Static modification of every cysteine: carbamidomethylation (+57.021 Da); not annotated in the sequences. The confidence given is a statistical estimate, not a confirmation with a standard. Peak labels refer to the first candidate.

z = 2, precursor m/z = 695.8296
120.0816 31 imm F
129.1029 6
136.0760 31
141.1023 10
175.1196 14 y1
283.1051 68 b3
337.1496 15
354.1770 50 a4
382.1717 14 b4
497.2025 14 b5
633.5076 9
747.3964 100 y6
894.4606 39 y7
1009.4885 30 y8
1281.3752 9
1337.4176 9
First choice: (pyro)-QGNVDFPAFWAR (0.90)
Modifications: cyclisation to pyroglutamate on the N-terminus; Calculated mass: 1389.6466 Da; Mass error: -1.4 ppm; Explained intensity: 80%; From protein: Carbohydrate kinase PfkB domain-containing protein (SMACR_00402, A0A8S8ZP86); Organism: Sordaria macrospora; Order not shown by the fragments: Q1-N3, P7-A11

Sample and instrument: Origin (species): Sordaria macrospora. Experimental condition: genotype: wild type; medium: SWG medium. Digestion was done with trypsin. MS instrument: Q Exactive HF | fragmentation: HCD.